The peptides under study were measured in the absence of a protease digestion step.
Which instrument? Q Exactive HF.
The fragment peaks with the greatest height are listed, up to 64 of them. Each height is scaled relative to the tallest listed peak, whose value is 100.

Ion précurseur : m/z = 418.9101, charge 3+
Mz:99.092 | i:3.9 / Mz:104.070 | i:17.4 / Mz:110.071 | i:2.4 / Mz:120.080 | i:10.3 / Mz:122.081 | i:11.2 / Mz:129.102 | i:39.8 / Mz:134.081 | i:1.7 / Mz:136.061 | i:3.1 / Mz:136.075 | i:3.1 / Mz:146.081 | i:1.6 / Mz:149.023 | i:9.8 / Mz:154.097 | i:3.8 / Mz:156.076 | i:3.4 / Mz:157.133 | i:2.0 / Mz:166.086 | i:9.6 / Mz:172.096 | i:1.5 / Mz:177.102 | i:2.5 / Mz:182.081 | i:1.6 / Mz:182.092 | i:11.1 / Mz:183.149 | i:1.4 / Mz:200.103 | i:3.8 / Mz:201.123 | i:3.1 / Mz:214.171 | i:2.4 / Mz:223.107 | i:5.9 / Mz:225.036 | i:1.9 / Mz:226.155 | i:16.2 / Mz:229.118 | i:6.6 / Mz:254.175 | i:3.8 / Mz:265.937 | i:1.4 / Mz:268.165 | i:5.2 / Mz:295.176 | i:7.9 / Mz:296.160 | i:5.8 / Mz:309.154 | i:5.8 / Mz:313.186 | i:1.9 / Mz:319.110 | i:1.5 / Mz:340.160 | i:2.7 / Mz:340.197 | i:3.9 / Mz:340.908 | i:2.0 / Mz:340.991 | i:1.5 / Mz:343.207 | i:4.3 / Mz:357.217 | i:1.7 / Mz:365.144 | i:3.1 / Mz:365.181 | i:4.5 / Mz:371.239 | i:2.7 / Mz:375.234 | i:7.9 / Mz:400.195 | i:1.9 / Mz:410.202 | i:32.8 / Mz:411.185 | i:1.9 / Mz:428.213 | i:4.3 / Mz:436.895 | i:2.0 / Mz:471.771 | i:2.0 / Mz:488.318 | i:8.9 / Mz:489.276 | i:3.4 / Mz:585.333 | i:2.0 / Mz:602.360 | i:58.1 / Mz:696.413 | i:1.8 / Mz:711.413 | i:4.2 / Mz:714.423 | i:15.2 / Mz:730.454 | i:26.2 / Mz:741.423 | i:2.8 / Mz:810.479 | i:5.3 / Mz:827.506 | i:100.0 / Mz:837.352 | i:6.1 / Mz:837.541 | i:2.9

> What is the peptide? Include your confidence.
QAIDPKNLSRL
Confidence in the match: very strong

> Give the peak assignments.
182.092  b2-18
200.103  b2
201.123  internal LS
226.155  internal PK
229.118  internal ID
295.176  b3-18
296.160  b3-17
313.186  b3
340.197  internal PKN
357.217  y6-17^2+
375.234  y3
410.202  b4-18
411.185  b4-17
428.213  b4
471.771  y8^2+
488.318  y4
585.333  y5-17
602.360  y5
696.413  internal PKNLSR
730.454  y6
810.479  y7-17
827.506  y7

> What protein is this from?
Serine-protein kinase ATM (ATM, Q13315, Homo sapiens), residues 3038 to 3048.

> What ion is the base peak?
m/z 827.506: y7, the last 7 residues (PKNLSRL), charge 1+.